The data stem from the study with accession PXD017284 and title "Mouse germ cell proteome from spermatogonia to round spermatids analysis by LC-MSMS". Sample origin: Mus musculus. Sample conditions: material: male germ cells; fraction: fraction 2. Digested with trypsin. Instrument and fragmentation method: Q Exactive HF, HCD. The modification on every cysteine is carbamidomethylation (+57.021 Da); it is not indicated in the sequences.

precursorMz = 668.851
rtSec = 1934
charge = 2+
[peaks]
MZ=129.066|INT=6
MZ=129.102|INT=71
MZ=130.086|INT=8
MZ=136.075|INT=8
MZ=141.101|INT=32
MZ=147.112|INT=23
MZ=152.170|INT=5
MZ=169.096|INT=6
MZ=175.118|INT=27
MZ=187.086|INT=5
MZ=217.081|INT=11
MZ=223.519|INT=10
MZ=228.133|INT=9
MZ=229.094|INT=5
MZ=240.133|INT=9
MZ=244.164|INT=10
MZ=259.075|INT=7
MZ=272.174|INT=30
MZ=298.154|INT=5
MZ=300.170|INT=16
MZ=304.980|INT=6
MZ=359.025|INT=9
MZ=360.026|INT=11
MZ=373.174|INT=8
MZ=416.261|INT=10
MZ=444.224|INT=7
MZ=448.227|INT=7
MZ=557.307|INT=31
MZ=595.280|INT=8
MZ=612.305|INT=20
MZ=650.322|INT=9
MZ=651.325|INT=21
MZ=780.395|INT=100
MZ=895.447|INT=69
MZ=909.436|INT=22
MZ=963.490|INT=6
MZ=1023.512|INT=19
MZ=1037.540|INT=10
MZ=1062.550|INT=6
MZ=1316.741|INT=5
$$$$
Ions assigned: y7 = 780.395, b4 = 557.307, a2 = 272.174, y1 = 175.118, y8 = 909.436, y5 = 612.305, b2 = 300.170, y9 = 1037.540, y5-NH3 = 595.280, int. WKE = 444.224
Proposed peptide: IWKEPAPPNER
ID confidence: confident, 99%
PTMs: none; Formula: C61H93N17O17; Calculated monoisotopic mass: 1335.6935 Da; Matched intensity: 40%; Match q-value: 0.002; Measured neutral mass: 1335.687 Da
Probable second peptide in the scan: TDVGAPFGPQGHR (2+), giving b2 = 217.081, b4 = 373.174, y6 = 651.325, y8 = 895.447, y10 = 1023.512